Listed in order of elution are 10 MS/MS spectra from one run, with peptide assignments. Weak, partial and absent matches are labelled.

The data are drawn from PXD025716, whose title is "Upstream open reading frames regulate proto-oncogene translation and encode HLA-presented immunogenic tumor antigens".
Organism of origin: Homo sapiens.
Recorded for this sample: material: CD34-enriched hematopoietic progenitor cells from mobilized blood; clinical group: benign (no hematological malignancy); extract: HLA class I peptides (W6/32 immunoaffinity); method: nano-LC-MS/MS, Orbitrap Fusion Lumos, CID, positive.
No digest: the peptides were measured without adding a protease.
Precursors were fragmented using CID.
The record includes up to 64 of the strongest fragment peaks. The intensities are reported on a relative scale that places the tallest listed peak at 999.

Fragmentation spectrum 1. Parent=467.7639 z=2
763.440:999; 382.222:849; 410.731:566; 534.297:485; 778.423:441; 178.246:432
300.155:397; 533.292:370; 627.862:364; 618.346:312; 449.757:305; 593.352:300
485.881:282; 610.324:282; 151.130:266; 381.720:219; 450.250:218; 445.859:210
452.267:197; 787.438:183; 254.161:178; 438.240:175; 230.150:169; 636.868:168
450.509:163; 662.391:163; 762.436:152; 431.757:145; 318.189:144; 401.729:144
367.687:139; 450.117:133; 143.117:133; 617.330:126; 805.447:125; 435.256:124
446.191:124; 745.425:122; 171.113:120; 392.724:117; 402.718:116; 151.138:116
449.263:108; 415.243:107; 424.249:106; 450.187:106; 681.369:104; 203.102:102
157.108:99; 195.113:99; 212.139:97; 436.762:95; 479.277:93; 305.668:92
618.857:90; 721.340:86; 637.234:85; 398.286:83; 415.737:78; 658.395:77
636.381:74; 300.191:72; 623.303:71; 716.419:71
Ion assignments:
ion	m/z
y2+	203.102
b2+	254.161
y3+	300.155
y6++	305.668
b6++	318.189
b8++	415.243
y4-H2O+	438.240
b5+	479.277
y6+	610.324
b6-NH3+	618.346
y7+	681.369
y8+	778.423
Shortlist:
* RPAPGRPPS, very strong, 98%
Elemental formula: C40H67N15O11
Intensity explained: 19%
Order not shown by the fragments: P4-G5

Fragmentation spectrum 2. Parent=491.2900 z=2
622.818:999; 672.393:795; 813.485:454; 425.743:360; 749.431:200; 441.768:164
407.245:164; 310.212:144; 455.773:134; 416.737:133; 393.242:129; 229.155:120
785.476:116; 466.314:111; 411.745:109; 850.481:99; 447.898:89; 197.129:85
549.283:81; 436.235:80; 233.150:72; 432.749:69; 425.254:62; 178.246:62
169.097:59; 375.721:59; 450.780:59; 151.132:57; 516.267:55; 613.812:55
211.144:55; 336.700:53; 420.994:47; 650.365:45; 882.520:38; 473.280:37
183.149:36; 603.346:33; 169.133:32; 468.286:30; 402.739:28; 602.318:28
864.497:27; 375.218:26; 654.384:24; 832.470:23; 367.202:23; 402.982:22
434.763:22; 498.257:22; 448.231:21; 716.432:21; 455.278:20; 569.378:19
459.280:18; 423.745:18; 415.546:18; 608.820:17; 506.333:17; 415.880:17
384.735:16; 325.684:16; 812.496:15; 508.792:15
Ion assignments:
ion	m/z
b2+	169.097
y2+	233.150
b8++	375.218
y8++	407.245
b9-H2O++	416.737
b9++	425.743
y9++	455.773
y6+	603.346
y7+	716.432
b8+	749.431
y8+	813.485
b9-H2O+	832.470
b9+	850.481
Shortlist:
* APPLNAGKTL, strong, 95%
Elemental formula: C44H76N12O13
Intensity explained: 29%
Order not shown by the fragments: N5-K8

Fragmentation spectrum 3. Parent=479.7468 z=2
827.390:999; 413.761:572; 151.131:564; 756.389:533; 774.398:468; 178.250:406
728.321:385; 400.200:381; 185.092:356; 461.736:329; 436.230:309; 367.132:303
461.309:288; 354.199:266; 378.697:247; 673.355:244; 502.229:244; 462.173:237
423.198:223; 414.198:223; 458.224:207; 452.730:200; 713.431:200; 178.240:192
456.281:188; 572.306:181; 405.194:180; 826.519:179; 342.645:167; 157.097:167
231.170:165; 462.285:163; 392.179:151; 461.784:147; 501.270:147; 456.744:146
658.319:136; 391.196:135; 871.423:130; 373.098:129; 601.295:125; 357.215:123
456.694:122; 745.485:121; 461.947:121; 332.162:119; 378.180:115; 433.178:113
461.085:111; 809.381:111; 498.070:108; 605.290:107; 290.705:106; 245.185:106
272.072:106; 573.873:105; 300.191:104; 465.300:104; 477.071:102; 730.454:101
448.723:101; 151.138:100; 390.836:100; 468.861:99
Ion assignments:
ion	m/z
a2+	157.097
b2+	185.092
b5+	458.224
y5+	501.270
y6+	572.306
y7+	673.355
y8-H2O+	756.389
y8+	774.398
b9-H2O+	809.381
b9+	827.390
Shortlist:
* SPTTAASPNL, weak, 50%
* PSGSSSPNIL, very weak, 30%
The evidence is split between these peptides.

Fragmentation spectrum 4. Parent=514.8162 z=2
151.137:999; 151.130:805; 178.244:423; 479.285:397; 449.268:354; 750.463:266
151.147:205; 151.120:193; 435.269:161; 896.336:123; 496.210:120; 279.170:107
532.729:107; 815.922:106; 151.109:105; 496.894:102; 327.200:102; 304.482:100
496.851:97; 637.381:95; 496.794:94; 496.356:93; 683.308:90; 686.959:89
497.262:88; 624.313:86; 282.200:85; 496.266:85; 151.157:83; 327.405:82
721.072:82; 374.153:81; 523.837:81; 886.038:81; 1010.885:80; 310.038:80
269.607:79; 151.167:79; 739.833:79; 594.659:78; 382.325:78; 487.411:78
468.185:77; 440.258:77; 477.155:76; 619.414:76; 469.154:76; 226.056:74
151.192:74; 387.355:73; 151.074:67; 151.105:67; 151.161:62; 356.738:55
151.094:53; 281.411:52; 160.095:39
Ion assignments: none
Shortlist: none found

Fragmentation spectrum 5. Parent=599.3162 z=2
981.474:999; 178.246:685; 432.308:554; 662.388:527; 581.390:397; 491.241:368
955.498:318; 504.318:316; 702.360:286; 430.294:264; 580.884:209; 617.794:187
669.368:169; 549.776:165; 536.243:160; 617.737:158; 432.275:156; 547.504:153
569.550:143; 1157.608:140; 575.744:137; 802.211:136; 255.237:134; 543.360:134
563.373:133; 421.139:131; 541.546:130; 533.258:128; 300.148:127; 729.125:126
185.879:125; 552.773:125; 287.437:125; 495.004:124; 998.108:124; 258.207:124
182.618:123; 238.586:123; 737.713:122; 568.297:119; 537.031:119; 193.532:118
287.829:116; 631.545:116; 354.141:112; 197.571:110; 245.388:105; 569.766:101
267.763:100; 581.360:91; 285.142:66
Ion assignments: none
Shortlist: unidentified

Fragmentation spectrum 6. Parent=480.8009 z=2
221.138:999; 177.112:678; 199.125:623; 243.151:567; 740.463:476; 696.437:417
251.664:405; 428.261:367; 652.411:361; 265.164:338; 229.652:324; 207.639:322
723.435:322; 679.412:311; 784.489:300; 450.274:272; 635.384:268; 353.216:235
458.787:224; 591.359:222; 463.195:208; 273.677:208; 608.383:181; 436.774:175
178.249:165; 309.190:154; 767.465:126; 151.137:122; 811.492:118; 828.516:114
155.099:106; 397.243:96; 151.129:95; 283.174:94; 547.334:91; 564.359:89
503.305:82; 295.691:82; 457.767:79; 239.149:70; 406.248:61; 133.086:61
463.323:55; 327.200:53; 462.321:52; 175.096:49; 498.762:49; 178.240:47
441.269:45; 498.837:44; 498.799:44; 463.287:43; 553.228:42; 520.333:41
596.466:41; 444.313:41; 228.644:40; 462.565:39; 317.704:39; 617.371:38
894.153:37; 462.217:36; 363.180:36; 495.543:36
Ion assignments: none
Shortlist: not identified

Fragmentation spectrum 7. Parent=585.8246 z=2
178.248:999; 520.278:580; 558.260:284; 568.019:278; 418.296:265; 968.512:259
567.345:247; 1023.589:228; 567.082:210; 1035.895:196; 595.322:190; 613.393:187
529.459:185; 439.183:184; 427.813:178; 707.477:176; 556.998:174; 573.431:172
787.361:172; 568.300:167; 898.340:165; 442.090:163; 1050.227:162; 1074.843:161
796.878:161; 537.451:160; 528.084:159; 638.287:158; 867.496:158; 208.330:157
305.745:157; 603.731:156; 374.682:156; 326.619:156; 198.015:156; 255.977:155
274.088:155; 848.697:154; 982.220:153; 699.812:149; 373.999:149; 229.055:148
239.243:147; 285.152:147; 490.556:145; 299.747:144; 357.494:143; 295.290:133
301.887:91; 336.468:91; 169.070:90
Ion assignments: none
Shortlist: no confident match

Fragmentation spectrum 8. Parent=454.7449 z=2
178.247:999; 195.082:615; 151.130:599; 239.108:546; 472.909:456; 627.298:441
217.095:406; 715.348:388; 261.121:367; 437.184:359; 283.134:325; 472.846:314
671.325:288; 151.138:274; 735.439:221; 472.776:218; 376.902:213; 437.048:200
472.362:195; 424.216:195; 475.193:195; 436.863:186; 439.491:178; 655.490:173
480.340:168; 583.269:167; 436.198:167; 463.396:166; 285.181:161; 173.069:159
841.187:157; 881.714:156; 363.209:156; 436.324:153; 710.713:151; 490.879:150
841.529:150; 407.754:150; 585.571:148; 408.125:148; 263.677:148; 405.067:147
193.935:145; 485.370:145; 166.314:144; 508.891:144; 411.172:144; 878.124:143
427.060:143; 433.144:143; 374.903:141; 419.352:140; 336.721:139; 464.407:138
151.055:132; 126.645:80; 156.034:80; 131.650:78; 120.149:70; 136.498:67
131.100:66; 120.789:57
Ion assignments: none
Shortlist: unknown

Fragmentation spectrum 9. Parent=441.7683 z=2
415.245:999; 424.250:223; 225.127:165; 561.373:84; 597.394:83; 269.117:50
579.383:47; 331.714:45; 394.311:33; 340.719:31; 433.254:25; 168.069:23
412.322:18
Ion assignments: none
Shortlist: unknown

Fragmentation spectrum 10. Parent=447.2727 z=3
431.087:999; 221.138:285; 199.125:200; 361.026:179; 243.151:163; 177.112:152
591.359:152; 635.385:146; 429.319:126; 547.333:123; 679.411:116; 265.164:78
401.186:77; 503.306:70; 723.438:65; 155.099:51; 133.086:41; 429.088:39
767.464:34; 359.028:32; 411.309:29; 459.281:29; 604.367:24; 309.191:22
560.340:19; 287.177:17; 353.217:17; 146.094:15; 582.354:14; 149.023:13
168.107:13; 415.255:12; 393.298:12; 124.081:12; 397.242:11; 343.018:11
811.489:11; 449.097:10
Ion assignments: none
Shortlist: no peptide assigned